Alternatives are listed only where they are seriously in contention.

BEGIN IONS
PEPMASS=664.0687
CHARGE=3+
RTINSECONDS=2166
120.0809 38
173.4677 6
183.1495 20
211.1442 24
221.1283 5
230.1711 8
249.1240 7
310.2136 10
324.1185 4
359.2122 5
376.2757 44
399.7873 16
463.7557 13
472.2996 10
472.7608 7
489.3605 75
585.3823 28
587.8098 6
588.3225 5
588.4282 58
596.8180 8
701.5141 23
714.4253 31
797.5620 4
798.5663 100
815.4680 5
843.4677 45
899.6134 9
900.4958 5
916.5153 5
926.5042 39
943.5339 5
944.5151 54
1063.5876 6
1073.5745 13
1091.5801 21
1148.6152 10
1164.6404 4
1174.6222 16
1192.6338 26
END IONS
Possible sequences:
* [TMT6plex]-ELIEETFTPLVLK[TMT6plex] (prob. 0.99)
Chemical formula: C88[13C]8H158N16[15N]2O26; Monoisotopic mass: 1989.1804 Da; Mass error: +2.0 ppm; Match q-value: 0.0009; Neutral mass: 1989.184 Da; Residues the ladder does not order: none
Labelled peaks: 376.2757 = y_1, 489.3605 = y_2, 588.4282 = y_3, 701.5141 = y_4, 798.5663 = y_5, 399.7873 = y_5++, 899.6134 = y_6, 359.2122 = b_1, 472.2996 = b_2, 585.3823 = b_3, 714.4253 = b_4, 843.4677 = b_5, 944.5151 = b_6, 1091.5801 = b_7, 1192.6338 = b_8, 926.5042 = b_6-H2O, 1073.5745 = b_7-H2O, 1174.6222 = b_8-H2O, 815.4680 = a_5, 916.5153 = a_6, 1063.5876 = a_7, 1164.6404 = a_8, 183.1495 = internal-PL-CO, 211.1442 = internal-PL, 221.1283 = internal-TF-CO, 249.1240 = internal-TF, 310.2136 = internal-PLV, 120.0809 = imm. F, 230.1711 = cleaved tag

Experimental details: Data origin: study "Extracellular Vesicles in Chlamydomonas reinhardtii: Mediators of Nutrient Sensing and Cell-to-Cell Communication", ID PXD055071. Sample species: Chlamydomonas reinhardtii. Digested with trypsin. The instrument was Orbitrap Fusion, and the fragmentation method was HCD.